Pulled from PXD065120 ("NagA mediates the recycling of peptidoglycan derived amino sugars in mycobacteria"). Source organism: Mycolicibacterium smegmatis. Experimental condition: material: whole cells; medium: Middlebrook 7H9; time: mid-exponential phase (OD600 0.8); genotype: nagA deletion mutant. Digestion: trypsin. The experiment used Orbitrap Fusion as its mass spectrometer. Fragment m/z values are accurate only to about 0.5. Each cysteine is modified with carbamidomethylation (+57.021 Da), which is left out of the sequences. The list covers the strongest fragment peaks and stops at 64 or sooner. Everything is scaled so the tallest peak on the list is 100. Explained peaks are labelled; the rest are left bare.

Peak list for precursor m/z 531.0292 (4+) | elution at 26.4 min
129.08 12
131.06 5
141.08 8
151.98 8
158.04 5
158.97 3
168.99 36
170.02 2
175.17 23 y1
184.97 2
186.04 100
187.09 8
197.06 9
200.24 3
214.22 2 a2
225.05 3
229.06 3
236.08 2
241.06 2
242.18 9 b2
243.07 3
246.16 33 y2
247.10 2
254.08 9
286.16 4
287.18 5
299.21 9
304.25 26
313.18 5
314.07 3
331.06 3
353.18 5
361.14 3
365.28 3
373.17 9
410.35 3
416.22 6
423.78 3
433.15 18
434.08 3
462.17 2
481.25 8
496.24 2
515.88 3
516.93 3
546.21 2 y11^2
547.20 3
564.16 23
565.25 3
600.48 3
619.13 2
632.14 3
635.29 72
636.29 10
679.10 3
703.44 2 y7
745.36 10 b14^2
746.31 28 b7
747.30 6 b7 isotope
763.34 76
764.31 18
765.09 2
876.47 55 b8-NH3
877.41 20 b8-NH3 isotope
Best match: KIHGRPGFHAETSAGTIDAR
Confidence: secure, 99%
Alternative assignments: none
Modifications: none
Chemical formula: C91H145N31O28
Theoretical neutral mass: 2120.0875 Da
Mass error: +0.1 ppm
Explained intensity: 25%
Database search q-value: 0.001
Protein: Flavin-containing monooxygenase FMO (MSMEI_1641, I7FGZ2)
Precursor neutral mass: 2120.088 Da
Order not shown by the fragments: K1-I2, H3-G7, F8-H9, A10-S13, G15-D18